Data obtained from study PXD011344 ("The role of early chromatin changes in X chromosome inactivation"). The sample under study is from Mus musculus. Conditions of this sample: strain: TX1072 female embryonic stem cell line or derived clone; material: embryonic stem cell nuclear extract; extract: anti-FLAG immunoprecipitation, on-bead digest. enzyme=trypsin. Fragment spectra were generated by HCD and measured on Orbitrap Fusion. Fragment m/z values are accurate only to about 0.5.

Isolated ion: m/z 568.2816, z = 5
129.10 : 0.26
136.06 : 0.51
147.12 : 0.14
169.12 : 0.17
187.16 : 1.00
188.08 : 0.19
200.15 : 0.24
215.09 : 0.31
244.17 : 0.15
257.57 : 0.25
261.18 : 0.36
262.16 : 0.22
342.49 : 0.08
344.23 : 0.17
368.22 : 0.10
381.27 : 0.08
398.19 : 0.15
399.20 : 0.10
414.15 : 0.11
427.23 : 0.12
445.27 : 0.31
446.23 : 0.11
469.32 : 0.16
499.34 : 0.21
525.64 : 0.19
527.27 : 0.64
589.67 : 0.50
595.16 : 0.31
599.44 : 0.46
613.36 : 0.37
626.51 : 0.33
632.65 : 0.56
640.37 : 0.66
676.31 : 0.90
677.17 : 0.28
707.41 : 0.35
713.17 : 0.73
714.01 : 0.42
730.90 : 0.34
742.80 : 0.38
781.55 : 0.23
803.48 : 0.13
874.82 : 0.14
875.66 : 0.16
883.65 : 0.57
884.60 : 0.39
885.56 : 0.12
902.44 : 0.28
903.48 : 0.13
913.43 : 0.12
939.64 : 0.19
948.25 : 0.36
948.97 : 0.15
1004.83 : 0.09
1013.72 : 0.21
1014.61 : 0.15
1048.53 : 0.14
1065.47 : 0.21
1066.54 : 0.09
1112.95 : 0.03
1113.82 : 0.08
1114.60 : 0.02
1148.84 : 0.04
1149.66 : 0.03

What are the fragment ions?
147.12 -> y1 +K; 261.18 -> y2 +N; 398.19 -> y3 +H; 469.32 -> y4 +A; 913.43 -> y7 +EWE; 781.55 -> y12^2; 883.65 -> y14^2 +GF; 589.67 -> y14^3; 948.25 -> y15^2 +E; 632.65 -> y15^3; 1013.72 -> y16^2 +M; 676.31 -> y16^3; 1112.95 -> y18^2 +AQ; 742.80 -> y18^3; 1148.84 -> y19^2 +A; 215.09 -> b2 +TL; 344.23 -> b3 +E; 445.27 -> b4 +T; 613.36 -> b6 +PA; 129.10 -> y1-18; 244.17 -> y2-17; 381.27 -> y3-17; 427.23 -> b4-18; 187.16 -> a2; 446.23 -> b4 13C

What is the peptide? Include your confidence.
TLETPAAQMEGFLNRKHEWEAHNK
Assignment confidence: 99%

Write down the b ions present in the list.
b2, b3, b4 and b6.